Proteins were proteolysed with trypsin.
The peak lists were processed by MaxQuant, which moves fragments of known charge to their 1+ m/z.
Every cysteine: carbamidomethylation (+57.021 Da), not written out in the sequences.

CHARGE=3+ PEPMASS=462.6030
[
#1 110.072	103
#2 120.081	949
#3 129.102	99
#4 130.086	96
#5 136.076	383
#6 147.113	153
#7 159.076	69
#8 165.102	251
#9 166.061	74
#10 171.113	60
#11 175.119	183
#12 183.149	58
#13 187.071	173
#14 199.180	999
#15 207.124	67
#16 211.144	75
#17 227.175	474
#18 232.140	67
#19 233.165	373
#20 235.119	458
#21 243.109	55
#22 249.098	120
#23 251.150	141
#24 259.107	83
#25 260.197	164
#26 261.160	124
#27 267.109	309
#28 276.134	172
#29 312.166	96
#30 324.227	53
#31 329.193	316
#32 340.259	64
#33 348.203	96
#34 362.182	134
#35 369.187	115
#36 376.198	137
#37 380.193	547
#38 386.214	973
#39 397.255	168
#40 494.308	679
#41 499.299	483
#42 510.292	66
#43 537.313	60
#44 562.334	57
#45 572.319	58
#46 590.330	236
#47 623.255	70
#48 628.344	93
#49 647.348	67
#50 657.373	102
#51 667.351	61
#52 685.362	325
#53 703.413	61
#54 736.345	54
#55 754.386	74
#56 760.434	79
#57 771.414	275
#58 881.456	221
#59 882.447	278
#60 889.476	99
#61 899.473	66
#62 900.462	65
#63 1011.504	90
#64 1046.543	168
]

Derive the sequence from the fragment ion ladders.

Precursor neutral mass is 1384.787 Da (m/z 462.6030, charge state 3+).

y-ion series, C-terminus onward, starting at 19.018 (water plus a proton):
y1 147.113: +128.095 = K
y2 260.197: +113.084 = L/I
y3 397.255: +137.058 = H
y4 494.308: +97.053 = P
y5 657.373: +163.065 = Y
y6 771.414: +114.041 = N
y7 899.473: +128.059 = Q
y8 1046.543: +147.070 = F
Between the last y ion and the whole peptide (MH+): 339.25 = residues not identified by this step

With a proton (1.007) as the starting point, the b ladder from the N-terminus reads:
b2 227.175: +226.168 = a mass that would fit L/I + L/I
b3 340.259: +113.084 = L/I

Reading, N- to C-terminus: (226.168 Da)LFQNYPHLK (unresolved stretches are given as masses). Read L as L or I.

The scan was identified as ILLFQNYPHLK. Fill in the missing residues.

226.168 Da is IL, whose residues add up to 226.168.
Peptide mass: 1384.787 Da (calculated).

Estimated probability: 99%
Matched peaks:
| m/z | ion |
|---|---|
| 199.180 | a2 |
| 386.214 | y6++ |
| 120.081 | Imm-F |
| 494.308 | y4 |
| 227.175 | b2 |
| 235.119 | internal-PH |
| 136.076 | Imm-Y |
| 233.165 | internal-LF-CO |
| 329.193 | y5++ |
| 882.447 | y7-NH3 |
| 771.414 | y6 |
| 276.134 | internal-FQ |
| 397.255 | y3 |
| 1046.543 | y8 |
| 260.197 | y2 |
| 147.113 | y1 |
| 251.150 | internal-HL |
| 261.160 | internal-LF |
| 110.072 | Imm-H |
| 657.373 | y5 |
| 129.102 | y1-H2O |
| 348.203 | internal-PHL |
| 130.086 | y1-NH3 |
| 628.344 | y10-NH3++ |
| 754.386 | y6-NH3 |
| 207.124 | internal-PH-CO |
| 899.473 | y7 |
| 340.259 | b3 |
| 243.109 | internal-QN |